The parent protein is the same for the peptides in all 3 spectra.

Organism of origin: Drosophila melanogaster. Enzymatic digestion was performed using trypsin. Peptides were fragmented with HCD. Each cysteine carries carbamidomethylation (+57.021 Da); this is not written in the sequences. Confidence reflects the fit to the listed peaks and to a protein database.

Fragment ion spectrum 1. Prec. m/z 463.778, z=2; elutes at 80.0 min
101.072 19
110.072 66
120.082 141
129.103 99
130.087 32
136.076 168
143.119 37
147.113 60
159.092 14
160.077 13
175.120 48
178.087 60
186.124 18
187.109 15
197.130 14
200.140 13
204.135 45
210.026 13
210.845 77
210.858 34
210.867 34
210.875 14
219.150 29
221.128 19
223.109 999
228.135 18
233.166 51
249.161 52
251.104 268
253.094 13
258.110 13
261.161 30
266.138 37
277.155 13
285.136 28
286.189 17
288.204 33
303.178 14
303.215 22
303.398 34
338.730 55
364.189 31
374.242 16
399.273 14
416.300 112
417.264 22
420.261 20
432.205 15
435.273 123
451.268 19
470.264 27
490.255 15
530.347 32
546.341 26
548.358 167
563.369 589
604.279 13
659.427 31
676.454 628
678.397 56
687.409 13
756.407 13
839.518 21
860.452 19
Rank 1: SYIFLRK - 99%
Fragment annotation: y1 = 147.113, y2 = 303.215, y3 = 416.300, y4 = 563.369, y5 = 676.454, y5^2 = 338.730, y6 = 839.518, y6^2 = 420.261, b2 = 251.104, b3 = 364.189, y1-18 = 129.103, y1-17 = 130.087, y2-17 = 286.189, y3-17 = 399.273, y4-17 = 546.341, y5-17 = 659.427, a2 = 223.109, int(IF-28) = 233.166, int(YI-28) = 249.161, int(IF) = 261.161, int(YI) = 277.155, int(FLR) = 417.264, int(IFLR) = 530.347, F immonium = 120.082, Y immonium = 136.076

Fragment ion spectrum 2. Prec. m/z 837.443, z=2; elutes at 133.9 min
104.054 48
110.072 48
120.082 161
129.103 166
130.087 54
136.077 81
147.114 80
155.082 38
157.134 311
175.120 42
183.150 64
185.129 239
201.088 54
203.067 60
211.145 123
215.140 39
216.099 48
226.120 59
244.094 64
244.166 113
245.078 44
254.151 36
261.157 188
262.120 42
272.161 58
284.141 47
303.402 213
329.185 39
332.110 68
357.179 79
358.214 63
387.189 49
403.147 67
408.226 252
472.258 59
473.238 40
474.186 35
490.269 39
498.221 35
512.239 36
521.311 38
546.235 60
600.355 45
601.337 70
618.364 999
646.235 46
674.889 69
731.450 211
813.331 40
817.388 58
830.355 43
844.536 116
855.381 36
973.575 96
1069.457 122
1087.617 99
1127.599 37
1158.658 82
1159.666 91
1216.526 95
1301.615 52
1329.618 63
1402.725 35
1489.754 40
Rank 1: ALSDEANELLPIFNK - 99%
Fragment annotation: y1 = 147.114, y2 = 261.157, y3 = 408.226, y4 = 521.311, y5 = 618.364, y6 = 731.450, y7 = 844.536, y8 = 973.575, y9 = 1087.617, y10 = 1158.658, y12 = 1402.725, y13 = 1489.754, b2 = 185.129, b3 = 272.161, b4 = 387.189, b8 = 830.355, y1-18 = 129.103, y1-17 = 130.087, y5-17 = 601.337, b3-18 = 254.151, b5-18 = 498.221, b8-17 = 813.331, a2 = 157.134, a3 = 244.166, int(LP-28) = 183.150, int(EA) = 201.088, int(SD) = 203.067, int(LP) = 211.145, int(NE-28) = 216.099, int(NE) = 244.094, int(DE) = 245.078, int(FN) = 262.120, int(SDE) = 332.110, int(NEL) = 357.179, int(PIF) = 358.214, int(SDEA) = 403.147, int(PIFN) = 472.258, F immonium = 120.082, y10 isotope = 1159.666

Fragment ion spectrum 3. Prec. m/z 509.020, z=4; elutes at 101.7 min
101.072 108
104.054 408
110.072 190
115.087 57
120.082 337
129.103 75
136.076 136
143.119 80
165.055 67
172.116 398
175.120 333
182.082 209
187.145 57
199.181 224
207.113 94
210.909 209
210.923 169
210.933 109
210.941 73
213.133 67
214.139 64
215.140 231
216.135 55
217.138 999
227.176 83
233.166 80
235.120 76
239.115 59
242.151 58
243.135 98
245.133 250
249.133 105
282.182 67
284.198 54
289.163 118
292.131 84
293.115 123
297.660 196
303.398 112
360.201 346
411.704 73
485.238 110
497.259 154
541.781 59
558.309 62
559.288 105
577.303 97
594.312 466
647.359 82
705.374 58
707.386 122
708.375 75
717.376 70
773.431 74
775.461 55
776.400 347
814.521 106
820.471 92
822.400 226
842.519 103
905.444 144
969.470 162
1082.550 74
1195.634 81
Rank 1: MLINQHTLLFGGNPHAGGR - 99%
Fragment annotation: y1 = 175.120, y3 = 289.163, y4 = 360.201, y5 = 497.259, y5^2 = 249.133, y6 = 594.312, y6^2 = 297.660, y9 = 822.400, y9^2 = 411.704, y10 = 969.470, y10^2 = 485.238, y11 = 1082.550, y11^2 = 541.781, y12 = 1195.634, y14^2 = 717.376, y16^3 = 559.288, b2 = 245.133, y14-18^2 = 708.375, a2 = 217.138, int(TL-28) = 187.145, int(LI-28) = 199.181, int(TL) = 215.140, int(LI) = 227.176, int(PH) = 235.120, int(HT) = 239.115, Q immonium = 101.072, M immonium = 104.054, H immonium = 110.072, F immonium = 120.082

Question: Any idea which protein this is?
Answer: [Pyruvate dehydrogenase (acetyl-transferring)] kinase, mitochondrial (Pdk, P91622).

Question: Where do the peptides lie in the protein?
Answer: SYIFLRK (50-56), MLINQHTLLFGGNPHAGGR (169-187), ALSDEANELLPIFNK (367-381).

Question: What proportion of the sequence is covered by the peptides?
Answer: The peptides include 41 of the 413 residues of the protein (10%).